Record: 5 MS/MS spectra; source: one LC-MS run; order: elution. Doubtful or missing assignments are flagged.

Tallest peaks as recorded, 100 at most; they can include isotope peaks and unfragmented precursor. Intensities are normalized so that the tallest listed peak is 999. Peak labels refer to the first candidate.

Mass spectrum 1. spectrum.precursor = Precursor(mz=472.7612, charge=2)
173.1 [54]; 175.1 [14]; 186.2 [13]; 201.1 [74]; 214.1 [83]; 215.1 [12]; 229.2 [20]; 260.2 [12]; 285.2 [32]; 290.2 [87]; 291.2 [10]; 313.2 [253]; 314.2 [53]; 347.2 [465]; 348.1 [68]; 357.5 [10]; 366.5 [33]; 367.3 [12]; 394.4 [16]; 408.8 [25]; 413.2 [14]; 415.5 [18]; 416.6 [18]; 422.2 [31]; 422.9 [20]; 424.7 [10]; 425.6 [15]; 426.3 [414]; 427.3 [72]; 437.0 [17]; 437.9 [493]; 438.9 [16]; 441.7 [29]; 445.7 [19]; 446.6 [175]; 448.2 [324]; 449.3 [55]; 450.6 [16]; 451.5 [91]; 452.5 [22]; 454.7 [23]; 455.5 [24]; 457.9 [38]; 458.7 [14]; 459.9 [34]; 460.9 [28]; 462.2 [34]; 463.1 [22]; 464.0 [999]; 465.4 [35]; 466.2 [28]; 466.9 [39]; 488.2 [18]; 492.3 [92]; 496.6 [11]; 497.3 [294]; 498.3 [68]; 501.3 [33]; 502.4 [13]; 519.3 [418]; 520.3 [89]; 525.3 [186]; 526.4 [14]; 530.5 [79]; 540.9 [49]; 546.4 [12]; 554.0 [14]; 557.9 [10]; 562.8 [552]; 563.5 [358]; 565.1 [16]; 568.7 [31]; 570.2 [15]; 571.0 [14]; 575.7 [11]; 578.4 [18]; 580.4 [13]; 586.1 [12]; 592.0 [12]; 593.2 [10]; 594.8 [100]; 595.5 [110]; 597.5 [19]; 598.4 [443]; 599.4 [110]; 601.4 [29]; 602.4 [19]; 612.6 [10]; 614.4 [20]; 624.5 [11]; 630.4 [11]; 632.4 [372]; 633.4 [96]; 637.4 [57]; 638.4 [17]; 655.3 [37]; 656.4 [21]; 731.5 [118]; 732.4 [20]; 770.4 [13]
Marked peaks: [(290.2, "y2+"), (347.2, "y3+"), (448.2, "y4+"), (519.3, "y5+"), (632.4, "y6+"), (731.5, "y7+"), (214.1, "b2+"), (313.2, "b3+"), (426.3, "b4+"), (497.3, "b5+"), (598.4, "b6+"), (655.3, "b7+"), (501.3, "y5-H2O+"), (637.4, "b7-H2O+"), (285.2, "a3+"), (464.0, "parent-H2O++"), (427.3, "b4+ isotope"), (449.3, "y4+ isotope"), (498.3, "b5+ isotope"), (502.4, "y5-H2O+ isotope"), (520.3, "y5+ isotope"), (599.4, "b6+ isotope"), (633.4, "y6+ isotope"), (638.4, "b7-H2O+ isotope"), (656.4, "b7+ isotope"), (732.4, "y7+ isotope")]
Possible sequences:
1. [Carbamyl]-GIVIATGDR (0.90)
Chemical formula: C39H69N13O14
Source protein: Sodium/potassium-transporting ATPase subunit alpha-2 (Atp1a2, Q6PIE5)
Protein positions: 254-262
Protein's organism: Mus musculus
Observed mass: 943.508 Da
Stretches of unproven order: G1-I2, D8-R9

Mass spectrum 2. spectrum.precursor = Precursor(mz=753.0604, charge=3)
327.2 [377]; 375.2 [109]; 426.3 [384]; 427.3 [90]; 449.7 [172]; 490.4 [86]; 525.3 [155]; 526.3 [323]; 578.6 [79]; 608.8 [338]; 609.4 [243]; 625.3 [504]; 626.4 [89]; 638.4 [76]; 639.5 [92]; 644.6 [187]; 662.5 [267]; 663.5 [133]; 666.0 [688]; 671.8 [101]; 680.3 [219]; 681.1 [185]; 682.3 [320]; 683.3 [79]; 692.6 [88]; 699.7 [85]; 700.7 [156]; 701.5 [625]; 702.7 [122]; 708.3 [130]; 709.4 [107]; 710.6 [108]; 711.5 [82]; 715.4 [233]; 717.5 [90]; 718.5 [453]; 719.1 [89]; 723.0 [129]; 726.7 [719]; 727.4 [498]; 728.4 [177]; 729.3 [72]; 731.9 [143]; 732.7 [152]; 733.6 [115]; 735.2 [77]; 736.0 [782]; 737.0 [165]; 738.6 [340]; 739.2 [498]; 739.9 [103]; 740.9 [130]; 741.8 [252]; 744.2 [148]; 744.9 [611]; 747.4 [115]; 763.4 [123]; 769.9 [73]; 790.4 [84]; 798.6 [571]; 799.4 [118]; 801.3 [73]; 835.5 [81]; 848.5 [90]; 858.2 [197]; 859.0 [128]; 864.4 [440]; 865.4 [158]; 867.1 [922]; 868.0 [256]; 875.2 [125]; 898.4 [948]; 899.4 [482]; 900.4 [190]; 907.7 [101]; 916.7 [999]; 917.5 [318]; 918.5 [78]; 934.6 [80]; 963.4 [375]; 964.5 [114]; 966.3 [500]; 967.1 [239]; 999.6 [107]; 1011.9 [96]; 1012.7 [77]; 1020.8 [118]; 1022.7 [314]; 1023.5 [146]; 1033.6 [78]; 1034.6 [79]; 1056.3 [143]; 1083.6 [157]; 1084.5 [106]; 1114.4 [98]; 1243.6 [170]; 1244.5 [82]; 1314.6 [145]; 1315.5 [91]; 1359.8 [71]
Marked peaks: [(638.4, "y5+"), (801.3, "y6+"), (898.4, "y7+"), (449.7, "y7++"), (1083.6, "y9+"), (692.6, "y12++"), (798.6, "y14++"), (867.1, "y15++"), (916.7, "y16++"), (966.3, "y17++"), (1022.7, "y18++"), (682.3, "y18+++"), (327.2, "b3+"), (426.3, "b4+"), (525.3, "b5+"), (662.5, "b6+"), (1359.8, "b13+"), (680.3, "b13++"), (875.2, "b16++"), (1020.8, "b18++"), (1056.3, "b19++"), (747.4, "parent-H2O+++"), (427.3, "b4+ isotope"), (663.5, "b6+ isotope"), (899.4, "y7+ isotope"), (1084.5, "y9+ isotope")]
Possible sequences:
1. [Carbamyl]-AVLVVHPDKATGQPYEQYAK (0.90)
Chemical formula: C102H157N27O31
Observed mass: 2256.159 Da
Stretches of unproven order: A1-V2, P7-D8, K9-T11, G12-Q13, Q17-Y18

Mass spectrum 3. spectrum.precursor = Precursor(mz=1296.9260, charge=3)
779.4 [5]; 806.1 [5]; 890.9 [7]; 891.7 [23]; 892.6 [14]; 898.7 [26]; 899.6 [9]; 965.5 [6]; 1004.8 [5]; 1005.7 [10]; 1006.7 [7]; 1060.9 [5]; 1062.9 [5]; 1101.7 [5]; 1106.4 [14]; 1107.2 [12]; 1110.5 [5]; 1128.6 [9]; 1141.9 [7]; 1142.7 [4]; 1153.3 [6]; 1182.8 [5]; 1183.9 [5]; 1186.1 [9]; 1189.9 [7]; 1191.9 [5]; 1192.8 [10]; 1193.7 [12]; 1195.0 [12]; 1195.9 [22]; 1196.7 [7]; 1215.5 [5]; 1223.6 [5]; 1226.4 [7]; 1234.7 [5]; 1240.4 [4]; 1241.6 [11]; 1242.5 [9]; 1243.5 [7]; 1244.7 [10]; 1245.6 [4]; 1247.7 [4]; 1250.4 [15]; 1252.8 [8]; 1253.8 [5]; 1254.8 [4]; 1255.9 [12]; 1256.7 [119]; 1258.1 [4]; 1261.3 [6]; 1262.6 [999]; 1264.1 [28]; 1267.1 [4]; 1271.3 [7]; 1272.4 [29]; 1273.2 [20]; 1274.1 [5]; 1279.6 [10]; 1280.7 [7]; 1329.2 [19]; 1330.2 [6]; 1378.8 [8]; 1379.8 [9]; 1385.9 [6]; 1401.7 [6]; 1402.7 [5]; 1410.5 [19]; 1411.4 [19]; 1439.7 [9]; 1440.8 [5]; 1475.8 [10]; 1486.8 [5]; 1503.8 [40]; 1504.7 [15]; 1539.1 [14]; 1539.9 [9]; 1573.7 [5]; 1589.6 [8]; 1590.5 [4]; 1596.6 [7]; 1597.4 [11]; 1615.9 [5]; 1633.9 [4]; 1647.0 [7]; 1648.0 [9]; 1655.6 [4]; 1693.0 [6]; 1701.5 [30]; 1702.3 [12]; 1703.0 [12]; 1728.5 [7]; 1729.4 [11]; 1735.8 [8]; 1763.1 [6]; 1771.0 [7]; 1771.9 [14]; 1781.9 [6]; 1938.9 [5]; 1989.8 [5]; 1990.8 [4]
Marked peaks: [(1272.4, "b23-H2O++")]
Possible sequences:
1. [Carbamidomethyl]-SIQYTDAGEYIC[Carbamidomethyl]TASNTIGQDSQSMYLEVQYAPK (0.20)
2. SIQYTDAGEYIC[Carbamidomethyl]TASNTIGQDSQSM[Carbamidomethyl]YLEVQYAPK (0.10)
Observed mass: 3887.756 Da

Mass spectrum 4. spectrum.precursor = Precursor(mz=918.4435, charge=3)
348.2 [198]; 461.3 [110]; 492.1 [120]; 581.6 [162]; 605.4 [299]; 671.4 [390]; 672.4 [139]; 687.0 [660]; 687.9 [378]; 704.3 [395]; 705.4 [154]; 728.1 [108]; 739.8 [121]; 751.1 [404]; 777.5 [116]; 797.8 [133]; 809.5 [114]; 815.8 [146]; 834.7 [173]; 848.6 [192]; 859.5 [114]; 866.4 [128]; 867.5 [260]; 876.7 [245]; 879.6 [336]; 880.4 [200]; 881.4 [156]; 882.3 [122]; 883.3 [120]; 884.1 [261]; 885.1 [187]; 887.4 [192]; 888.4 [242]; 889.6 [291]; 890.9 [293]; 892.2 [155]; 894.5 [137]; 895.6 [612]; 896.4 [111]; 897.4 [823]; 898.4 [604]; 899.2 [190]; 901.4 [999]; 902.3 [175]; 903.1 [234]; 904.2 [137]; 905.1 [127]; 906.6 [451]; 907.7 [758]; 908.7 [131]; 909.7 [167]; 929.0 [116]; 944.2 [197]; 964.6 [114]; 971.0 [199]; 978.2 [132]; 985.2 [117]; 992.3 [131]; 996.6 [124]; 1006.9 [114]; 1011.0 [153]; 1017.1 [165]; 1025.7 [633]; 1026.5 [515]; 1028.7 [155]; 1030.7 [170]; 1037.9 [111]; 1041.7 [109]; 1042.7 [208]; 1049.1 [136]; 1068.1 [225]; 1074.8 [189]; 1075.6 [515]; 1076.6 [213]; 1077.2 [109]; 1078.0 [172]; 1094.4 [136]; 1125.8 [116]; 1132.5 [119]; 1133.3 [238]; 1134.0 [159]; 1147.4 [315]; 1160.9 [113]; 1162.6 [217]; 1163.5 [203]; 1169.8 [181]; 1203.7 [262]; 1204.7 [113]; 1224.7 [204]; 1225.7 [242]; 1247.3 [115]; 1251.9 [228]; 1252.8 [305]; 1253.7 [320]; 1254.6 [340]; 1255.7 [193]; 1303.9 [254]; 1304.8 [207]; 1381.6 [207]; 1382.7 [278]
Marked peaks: [(348.2, "y3+"), (461.3, "y4+"), (671.4, "y6+"), (1075.6, "y9+"), (1162.6, "y10+"), (687.0, "y12++"), (751.1, "y13++"), (879.6, "y15++"), (944.2, "y16++"), (1025.7, "y17++"), (1224.7, "y20++"), (605.4, "b4+"), (704.3, "b5+"), (867.5, "b6+"), (996.6, "b7+"), (1253.7, "b9+"), (1381.6, "b10+"), (1147.4, "b18++"), (1203.7, "b19++"), (1247.3, "b20++"), (1225.7, "a9+"), (672.4, "y6+ isotope"), (705.4, "b5+ isotope"), (1076.6, "y9+ isotope")]
Possible sequences:
1. [Carbamyl]-YVWLVYEQEQPLSC[Carbamidomethyl]DEPILSNK (0.85)
Chemical formula: C124H185N29O40S
Source protein: Phosphatidylethanolamine-binding protein 1 (Pebp1, P70296)
Protein positions: 120-141
Protein's organism: Mus musculus
Observed mass: 2752.309 Da
Stretches of unproven order: Y1-V2, W3-L4, Q8-E9, P11-L12, C14-E16, P17-I18, N21-K22

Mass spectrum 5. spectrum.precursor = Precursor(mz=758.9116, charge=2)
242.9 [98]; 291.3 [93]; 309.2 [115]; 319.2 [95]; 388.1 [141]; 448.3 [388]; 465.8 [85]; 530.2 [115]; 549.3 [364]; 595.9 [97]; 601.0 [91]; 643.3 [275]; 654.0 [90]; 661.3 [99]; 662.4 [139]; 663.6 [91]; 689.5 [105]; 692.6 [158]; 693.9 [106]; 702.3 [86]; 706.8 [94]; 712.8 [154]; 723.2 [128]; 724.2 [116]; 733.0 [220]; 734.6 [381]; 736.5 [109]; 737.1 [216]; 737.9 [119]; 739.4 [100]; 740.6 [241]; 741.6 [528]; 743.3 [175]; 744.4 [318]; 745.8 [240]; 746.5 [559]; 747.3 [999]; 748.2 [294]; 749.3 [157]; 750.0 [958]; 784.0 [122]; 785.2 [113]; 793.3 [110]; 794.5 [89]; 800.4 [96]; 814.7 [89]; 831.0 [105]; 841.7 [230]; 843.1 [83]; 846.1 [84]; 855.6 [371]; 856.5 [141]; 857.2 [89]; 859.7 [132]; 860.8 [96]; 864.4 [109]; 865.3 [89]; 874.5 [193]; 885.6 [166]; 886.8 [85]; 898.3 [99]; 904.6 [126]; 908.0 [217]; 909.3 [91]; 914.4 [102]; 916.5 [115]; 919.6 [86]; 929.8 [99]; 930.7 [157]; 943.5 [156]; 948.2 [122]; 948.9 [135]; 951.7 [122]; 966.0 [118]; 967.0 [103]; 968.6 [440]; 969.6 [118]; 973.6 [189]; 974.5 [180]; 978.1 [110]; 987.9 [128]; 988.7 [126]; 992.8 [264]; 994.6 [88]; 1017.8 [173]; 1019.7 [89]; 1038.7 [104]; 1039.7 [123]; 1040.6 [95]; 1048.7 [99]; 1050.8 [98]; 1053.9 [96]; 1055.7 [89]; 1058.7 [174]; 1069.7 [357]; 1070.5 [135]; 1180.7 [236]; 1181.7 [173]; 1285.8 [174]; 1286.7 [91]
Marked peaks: [(319.2, "y3+"), (448.3, "y4+"), (549.3, "y5+"), (662.4, "y6+"), (874.5, "y8+"), (1058.7, "y10+"), (601.0, "y12++"), (388.1, "b3+"), (530.2, "b5+"), (643.3, "b6+"), (855.6, "b8+"), (968.6, "b9+"), (1069.7, "b10+"), (1285.8, "b12+"), (744.4, "y7-NH3+"), (1180.7, "b11-H2O+"), (750.0, "parent-H2O++"), (969.6, "b9+ isotope"), (1070.5, "b10+ isotope"), (1181.7, "b11-H2O+ isotope"), (1286.7, "b12+ isotope")]
Possible sequences:
1. [Carbamyl]-C[Carbamidomethyl]LAAALIVLTESGR (0.90)
Chemical formula: C64H113N19O21S
Source protein: Isoform M1 of Pyruvate kinase PKM (Pkm, P52480-2)
Protein positions: 423-436
Protein's organism: Mus musculus
Observed mass: 1515.809 Da
Stretches of unproven order: C1-L2, I7-V8, G13-R14

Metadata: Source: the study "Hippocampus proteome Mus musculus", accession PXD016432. The sample originates from Mus musculus. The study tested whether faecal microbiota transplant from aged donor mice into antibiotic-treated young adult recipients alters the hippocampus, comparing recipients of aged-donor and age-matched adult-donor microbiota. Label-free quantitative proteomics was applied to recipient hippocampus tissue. Digestion protease: trypsin. Data were collected with CID fragmentation on Orbitrap Fusion ETD. The fragment scans are low resolution (about ±0.5 m/z).